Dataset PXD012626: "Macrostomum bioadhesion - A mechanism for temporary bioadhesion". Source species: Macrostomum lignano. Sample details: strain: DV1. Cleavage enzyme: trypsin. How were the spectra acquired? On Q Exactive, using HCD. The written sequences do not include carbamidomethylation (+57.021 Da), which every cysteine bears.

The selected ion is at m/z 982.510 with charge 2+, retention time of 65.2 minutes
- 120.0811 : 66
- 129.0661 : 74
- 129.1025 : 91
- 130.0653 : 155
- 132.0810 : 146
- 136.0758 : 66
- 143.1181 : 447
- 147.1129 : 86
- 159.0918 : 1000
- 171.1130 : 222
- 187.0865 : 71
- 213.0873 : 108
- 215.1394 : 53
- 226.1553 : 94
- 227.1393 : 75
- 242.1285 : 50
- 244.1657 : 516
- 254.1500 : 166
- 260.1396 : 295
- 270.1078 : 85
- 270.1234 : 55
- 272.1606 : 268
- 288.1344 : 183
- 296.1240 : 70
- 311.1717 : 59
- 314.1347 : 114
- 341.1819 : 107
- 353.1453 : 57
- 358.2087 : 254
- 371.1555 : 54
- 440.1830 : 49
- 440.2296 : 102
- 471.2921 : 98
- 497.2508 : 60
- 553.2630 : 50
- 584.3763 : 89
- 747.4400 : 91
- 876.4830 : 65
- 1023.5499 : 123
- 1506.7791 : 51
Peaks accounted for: 147.1129: y1, 244.1657: y2, 358.2087: y3, 471.2921: y4, 584.3763: y5, 747.4400: y6, 876.4830: y7, 1023.5499: y8, 1506.7791: y13, 171.1130: b2, 272.1606: b3, 129.1025: y1-H2O, 226.1553: y2-H2O, 227.1393: y2-NH3, 341.1819: y3-NH3, 254.1500: b3-H2O, 440.2296: b4-H2O, 497.2508: b5-H2O, 143.1181: a2, 213.0873: int. PD, 215.1394: int. IT, 260.1396: int. TW-CO, 270.1078: int. GPD, 270.1234: int. TW-H2O, 288.1344: int. TW, 296.1240: int. PDT-H2O, 314.1347: int. PDT, 371.1555: int. GPDT, 440.1830: int. FEY, 553.2630: int. LFEY, 120.0811: imm. F, 136.0758: imm. Y, 159.0918: imm. W
Best hit: GITWGPDTLFEYLLNPK
Est. probability: 0.99
Mods: none; Elemental formula: C94H138N20O26; Monoisotopic mass: 1963.0091 Da; Explained intensity: 90%; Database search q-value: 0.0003; Neutral mass: 1963.005 Da; Residues the ladder does not order: G1-I2, G5-L9